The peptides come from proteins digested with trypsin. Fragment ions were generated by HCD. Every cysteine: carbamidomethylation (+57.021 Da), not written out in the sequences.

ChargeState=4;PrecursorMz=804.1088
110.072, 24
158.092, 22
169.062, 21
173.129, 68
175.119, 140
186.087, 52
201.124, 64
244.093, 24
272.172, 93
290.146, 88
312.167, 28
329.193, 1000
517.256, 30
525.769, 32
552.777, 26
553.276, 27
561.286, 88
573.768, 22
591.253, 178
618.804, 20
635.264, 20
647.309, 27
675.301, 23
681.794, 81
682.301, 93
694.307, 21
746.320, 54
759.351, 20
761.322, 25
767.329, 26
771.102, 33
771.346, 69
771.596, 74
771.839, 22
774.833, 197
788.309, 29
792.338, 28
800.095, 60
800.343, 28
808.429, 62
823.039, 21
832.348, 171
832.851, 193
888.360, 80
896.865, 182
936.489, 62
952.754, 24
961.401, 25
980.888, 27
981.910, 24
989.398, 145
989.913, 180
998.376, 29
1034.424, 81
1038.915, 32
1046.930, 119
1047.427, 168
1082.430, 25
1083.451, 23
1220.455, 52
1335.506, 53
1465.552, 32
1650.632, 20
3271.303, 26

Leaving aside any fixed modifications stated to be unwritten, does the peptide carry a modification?
No, nothing to report.

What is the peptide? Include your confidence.
- LSLQHTQQNADGQEDGESERNSNSSGDPGR | 0.99

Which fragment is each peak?
110.072 -> H immonium | 158.092 -> y1-NH3 | 173.129 -> a2 | 175.119 -> y1 | 186.087 -> internal-NA | 201.124 -> b2 | 244.093 -> internal-ADG | 312.167 -> y3-NH3 | 329.193 -> y3 | 517.256 -> b9-NH3++ | 525.769 -> b9++ | 552.777 -> b10-NH3++ | 553.276 -> b10-NH3++ isotope | 561.286 -> b10++ | 573.768 -> y11++ | 618.804 -> b11++ | 647.309 -> b12++ | 675.301 -> y7 | 681.794 -> y13++ | 682.301 -> y13++ isotope | 746.320 -> y14++ | 771.346 -> y8-H2O | 774.833 -> y15++ | 808.429 -> b7 | 832.348 -> y16++ | 832.851 -> y16++ isotope | 888.360 -> y17-NH3++ | 896.865 -> y17++ | 936.489 -> b8 | 961.401 -> b18-NH3++ | 980.888 -> y19-NH3++ | 989.398 -> y19++ | 1046.930 -> y20++ | 1047.427 -> y20++ isotope | 1082.430 -> y21++